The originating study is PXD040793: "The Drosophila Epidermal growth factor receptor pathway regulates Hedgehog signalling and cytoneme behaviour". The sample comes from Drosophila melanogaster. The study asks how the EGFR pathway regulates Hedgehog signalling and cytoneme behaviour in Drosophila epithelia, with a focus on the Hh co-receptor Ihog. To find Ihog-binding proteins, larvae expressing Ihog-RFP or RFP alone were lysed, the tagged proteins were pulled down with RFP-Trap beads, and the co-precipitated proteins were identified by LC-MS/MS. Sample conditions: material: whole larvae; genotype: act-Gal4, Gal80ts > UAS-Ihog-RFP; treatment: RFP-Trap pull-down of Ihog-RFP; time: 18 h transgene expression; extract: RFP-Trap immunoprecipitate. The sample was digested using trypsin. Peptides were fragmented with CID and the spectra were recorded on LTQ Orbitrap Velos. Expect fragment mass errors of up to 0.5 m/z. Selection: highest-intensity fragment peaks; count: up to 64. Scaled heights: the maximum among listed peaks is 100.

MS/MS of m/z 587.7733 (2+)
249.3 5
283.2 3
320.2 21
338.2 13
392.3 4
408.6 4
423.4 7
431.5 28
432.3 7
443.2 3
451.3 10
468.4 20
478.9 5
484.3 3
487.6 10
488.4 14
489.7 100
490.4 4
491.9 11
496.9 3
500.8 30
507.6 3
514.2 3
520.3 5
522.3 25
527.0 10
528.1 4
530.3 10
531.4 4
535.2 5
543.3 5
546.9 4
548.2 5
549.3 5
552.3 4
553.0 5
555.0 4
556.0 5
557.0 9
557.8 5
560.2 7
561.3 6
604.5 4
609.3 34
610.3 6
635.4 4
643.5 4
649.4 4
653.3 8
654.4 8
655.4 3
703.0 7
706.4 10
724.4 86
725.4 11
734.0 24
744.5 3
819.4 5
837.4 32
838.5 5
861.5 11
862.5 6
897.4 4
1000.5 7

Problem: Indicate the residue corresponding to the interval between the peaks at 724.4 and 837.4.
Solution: The gap equals 113.0 and corresponds to leucine or isoleucine (L/I), which has a residue mass of 113.1.

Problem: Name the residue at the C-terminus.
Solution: It is arginine (R).

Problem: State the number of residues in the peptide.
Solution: 10 residues long.

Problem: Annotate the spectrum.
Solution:
y4 522.3
y5 609.3
y6 724.4
y7 837.4
y8++ 500.8
b4 451.3
b6 653.3
y6-H2O 706.4
y8-H2O++ 491.9
b5-H2O 548.2
b6-H2O 635.4
b3-H2O or y2-H2O 320.2
y2 or b3 338.2
y5 isotope 610.3
y6 isotope 725.4
y7 isotope 838.5

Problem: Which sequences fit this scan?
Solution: SSYLDSPSYR
Est. probability: 0.99
Competing matches: -

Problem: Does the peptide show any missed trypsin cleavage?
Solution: No missed sites.

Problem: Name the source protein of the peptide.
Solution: Mf5 protein (Mf, Q9VFC7), residues 48 to 57.

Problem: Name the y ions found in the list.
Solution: y4, y5, y6, y7 and y8.